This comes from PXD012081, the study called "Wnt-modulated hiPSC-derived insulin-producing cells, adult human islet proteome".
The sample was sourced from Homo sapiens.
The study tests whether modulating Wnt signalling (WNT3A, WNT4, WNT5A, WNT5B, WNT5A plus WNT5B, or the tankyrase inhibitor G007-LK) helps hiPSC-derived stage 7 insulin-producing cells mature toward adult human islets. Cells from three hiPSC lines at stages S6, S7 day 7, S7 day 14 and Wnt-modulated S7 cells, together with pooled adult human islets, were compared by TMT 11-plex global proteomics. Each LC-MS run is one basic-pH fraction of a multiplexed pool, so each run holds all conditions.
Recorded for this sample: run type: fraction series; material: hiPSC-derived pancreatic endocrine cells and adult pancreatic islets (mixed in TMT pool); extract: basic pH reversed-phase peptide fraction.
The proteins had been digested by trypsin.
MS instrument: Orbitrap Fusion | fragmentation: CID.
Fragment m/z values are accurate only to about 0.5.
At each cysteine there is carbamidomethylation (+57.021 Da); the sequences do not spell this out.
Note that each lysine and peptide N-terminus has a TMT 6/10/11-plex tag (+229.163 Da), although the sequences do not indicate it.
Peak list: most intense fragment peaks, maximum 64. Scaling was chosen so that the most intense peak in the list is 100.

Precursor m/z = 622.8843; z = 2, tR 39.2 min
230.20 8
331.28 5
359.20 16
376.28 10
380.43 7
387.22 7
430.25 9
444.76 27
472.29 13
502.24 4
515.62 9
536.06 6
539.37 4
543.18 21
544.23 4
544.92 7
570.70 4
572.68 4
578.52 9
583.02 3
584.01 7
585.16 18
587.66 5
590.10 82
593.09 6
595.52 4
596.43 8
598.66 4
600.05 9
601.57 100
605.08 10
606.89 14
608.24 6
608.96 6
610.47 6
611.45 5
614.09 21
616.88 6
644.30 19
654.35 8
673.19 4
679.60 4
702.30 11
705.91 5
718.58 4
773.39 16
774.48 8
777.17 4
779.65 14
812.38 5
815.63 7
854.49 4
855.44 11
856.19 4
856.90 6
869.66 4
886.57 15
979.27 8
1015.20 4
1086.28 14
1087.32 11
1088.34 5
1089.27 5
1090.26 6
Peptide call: EALTPQK
Confidence: confident, 98%
Mods: only the fixed ones; Molecular formula: C50[13C]8H99N11[15N]2O16; Theoretical neutral mass: 1243.7542 Da; Precursor mass error: -0.1 ppm; Cleavages seen: 5 of 6; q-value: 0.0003; Species: Homo sapiens; Neutral mass: 1243.754 Da; Stretches of unproven order: P5-Q6
Labelled peaks:
mz,ion
331.28,a1
359.20,b1
376.28,y1
430.25,b2
543.18,b3
544.23,b3 M+1
601.57,y3
614.09,precursor-H2O(2+)
644.30,b4
702.30,y4
815.63,y5
886.57,y6